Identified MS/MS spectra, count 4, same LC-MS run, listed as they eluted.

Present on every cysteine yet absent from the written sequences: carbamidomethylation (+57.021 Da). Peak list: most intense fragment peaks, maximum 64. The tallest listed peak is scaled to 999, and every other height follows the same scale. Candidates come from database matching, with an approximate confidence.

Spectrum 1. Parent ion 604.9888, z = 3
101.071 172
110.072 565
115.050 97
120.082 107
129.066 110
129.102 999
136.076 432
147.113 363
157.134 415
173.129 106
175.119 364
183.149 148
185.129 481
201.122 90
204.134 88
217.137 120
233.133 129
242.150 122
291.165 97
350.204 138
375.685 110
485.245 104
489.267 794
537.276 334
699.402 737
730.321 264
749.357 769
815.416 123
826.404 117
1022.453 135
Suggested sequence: QKSDIVSNGGQPLPTSGK (0.90)
PTMs: none
Peak labels: 101.071 a1 | 129.102 y1-H2O | 147.113 y1 | 204.134 y2 | 291.165 y3 | 350.204 y7++ | 489.267 y5 | 699.402 y7

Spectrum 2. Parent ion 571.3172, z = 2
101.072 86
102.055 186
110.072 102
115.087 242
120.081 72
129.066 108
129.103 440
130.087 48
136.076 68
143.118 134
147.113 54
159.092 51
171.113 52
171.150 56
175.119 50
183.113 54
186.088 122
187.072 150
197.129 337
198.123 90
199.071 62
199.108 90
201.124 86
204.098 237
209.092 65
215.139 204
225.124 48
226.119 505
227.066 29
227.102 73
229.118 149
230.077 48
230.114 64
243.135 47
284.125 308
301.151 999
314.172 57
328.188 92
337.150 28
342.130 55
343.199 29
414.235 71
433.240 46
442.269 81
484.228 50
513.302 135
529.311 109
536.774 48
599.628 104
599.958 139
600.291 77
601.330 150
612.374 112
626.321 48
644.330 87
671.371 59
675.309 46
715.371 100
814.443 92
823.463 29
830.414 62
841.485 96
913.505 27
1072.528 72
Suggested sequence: GIKDVVTQPQG (0.99)
PTMs: none
Peak labels: 101.072 imm(Q) | 143.118 a2 | 171.113 b2 | 186.088 y2-H2O | 187.072 y2-NH3 | 204.098 y2 | 284.125 y3-NH3 | 301.151 y3 | 314.172 DVV internal | 343.199 KDV internal | 414.235 b4 | 442.269 KDVV internal | 513.302 b5 | 612.374 b6 | 823.463 b8-H2O | 841.485 b8

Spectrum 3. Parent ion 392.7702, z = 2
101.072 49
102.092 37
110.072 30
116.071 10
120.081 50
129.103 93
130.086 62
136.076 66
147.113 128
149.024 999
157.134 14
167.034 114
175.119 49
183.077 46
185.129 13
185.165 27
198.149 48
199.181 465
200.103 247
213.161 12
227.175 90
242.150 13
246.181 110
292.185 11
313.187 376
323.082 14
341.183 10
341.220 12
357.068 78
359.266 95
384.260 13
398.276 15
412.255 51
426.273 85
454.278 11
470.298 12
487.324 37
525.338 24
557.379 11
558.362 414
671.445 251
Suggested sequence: ILAQVLK (0.99)
PTMs: none
Peak labels: 101.072 imm(Q) | 129.103 y1-H2O | 130.086 y1-NH3 | 147.113 y1 | 199.181 a2 | 227.175 b2 | 313.187 LAQ internal | 341.220 QVL internal | 359.266 y3 | 398.276 a4 | 412.255 LAQV internal | 426.273 b4 | 470.298 y4-NH3 | 487.324 y4 | 525.338 b5 | 558.362 y5 | 671.445 y6

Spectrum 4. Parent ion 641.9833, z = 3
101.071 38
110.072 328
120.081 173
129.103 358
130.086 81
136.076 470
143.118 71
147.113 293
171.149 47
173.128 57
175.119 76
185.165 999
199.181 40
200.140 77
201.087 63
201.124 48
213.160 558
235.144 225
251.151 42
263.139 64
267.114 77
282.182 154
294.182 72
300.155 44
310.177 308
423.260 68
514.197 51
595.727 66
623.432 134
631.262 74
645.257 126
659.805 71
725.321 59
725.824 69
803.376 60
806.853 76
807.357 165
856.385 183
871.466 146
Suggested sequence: LVVYMGDDERGEHIYK (0.90)
PTMs: none
Peak labels: 110.072 imm(H) | 129.103 y1-H2O | 130.086 y1-NH3 | 136.076 imm(Y) | 147.113 y1 | 185.165 a2 | 213.160 b2 | 235.144 VY-CO internal | 251.151 HI internal | 263.139 VY internal | 310.177 y2 | 423.260 y3 | 659.805 y11++ | 725.321 y12++ | 725.824 y12++ 13C | 806.853 y13++ | 856.385 y14++

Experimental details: Enzymatic digestion was performed using trypsin. Run on Q Exactive, fragmented with HCD.